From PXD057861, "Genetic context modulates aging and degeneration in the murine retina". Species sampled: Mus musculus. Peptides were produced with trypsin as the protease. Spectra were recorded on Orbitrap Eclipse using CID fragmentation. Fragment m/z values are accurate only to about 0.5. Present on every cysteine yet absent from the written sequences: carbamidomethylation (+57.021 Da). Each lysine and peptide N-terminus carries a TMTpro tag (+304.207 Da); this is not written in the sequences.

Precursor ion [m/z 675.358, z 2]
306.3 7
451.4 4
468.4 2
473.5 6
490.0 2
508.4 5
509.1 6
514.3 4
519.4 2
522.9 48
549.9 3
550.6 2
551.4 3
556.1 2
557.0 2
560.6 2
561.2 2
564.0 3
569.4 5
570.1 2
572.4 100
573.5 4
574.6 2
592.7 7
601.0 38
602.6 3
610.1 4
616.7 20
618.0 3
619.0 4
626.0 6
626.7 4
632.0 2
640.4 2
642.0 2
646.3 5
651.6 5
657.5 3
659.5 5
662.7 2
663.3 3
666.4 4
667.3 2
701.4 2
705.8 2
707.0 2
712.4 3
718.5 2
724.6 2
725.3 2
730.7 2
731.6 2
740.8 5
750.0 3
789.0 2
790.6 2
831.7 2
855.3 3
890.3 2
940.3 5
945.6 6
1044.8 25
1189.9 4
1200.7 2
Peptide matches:
1. YSYLNVVGM	good
Formula: C56[13C]7H97N11[15N]2O17S; Share of listed intensity explained: 11%; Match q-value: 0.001; Taxon: Mus musculus; Measured neutral mass: 1348.701 Da; Termini: one end was not made by the enzyme; Order not shown by the fragments: S2-L4, V7-G8
What each peak is: [(306.3, "y3+"), (468.4, "b1+"), (519.4, "y5+"), (831.7, "b4+"), (945.6, "b5+"), (1044.8, "b6+"), (1200.7, "b8+")]